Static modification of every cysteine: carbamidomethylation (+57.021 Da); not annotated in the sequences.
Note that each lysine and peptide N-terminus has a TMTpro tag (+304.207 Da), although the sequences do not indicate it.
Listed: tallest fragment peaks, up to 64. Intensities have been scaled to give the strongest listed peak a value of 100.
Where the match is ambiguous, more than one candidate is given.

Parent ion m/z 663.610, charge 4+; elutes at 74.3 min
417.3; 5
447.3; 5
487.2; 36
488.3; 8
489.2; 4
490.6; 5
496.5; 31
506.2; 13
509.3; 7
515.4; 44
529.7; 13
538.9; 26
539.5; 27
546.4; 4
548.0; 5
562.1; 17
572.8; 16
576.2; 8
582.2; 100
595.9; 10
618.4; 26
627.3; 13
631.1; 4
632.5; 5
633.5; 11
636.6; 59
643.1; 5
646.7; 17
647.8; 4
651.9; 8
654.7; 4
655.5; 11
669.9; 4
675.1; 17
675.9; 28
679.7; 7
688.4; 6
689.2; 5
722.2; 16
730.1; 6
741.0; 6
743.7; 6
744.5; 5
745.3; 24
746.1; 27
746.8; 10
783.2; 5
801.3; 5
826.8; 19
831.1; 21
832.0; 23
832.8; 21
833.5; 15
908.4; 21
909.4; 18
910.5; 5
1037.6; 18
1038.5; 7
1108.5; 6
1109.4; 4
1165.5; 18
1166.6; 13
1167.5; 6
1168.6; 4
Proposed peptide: AAWGKIGGHGAEYGAEALER
Estimated confidence: 0.99
Modifications: only the fixed ones
Molecular formula: C106[13C]14H185N29[15N]4O34
Monoisotopic mass: 2650.4113 Da
Matched intensity: 44%
Backbone bonds with an ion: 13 of 19
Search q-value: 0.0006
Residues whose order the peaks leave open: A1-A2, G4-K5, A15-E16, L18-R20
Matched peaks: 417.3 (y3+); 447.3 (b2+); 515.4 (b10+++); 562.1 (b5++); 582.2 (b12+++); 618.4 (b6++); 633.5 (b3+); 636.6 (b13+++); 651.9 (y12++); 655.5 (b14+++); 688.4 (y6+); 722.2 (b16+++); 745.3 (y7+); 908.4 (y8+); 1037.6 (y9+); 1038.5 (y9+ isotope); 1108.5 (y10+); 1109.4 (y10+ isotope); 1165.5 (y11+); 1166.6 (y11+ isotope)

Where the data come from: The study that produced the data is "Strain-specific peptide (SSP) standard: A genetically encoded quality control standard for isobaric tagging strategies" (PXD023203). The sample analysed here came from Mus musculus. Experimental condition: material: liver; mixed channels: liver from 8 mouse strains (129S1/SvImJ, A/J, C57BL/6J, CAST/EiJ, NOD/ShiLtJ, NZO/HlLtJ, PWK/PhJ, WSB/EiJ). The digesting enzyme was trypsin. Instrument = Orbitrap Eclipse; fragmentation = CID. Fragment tolerance: 0.5 m/z.